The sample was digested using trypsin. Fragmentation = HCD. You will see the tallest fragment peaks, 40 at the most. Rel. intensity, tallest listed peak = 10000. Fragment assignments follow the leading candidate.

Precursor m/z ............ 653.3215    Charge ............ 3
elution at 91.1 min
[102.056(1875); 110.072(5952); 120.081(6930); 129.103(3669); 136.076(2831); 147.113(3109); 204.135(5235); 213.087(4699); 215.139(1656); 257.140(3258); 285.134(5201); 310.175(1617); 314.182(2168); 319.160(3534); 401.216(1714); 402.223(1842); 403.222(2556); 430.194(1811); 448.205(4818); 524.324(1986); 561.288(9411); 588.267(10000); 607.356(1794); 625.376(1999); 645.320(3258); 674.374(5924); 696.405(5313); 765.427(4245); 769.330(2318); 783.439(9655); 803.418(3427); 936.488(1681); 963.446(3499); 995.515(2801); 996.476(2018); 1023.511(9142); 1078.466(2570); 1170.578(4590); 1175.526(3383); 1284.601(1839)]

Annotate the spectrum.
588.267 y10^2+; 783.439 b8; 561.288 y5; 674.374 y6; 696.405 b7; 204.135 y2; 448.205 y4; 213.087 int PD; 765.427 b8-18; 129.103 y1-18; 319.160 y3; 963.446 y8; 803.418 y7; 1175.526 y10; 147.113 y1; 995.515 b10; 1078.466 y9; 314.182 b3; 524.324 b5; 102.056 imm. E; 1284.601 b12; 430.194 y4-18; 607.356 b6-18; 215.139 int LT

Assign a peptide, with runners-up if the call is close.
KGQPLTASPDC[Carbamidomethyl]EIIEDGK
Assignment confidence: very high, 99%

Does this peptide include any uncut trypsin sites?
Missed cleavages: 1; C-terminal to K1.

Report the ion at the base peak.
The peak at m/z 588.267 comes from y10^2+, that is, the last 10 residues (PDCEIIEDGK), charge 2+.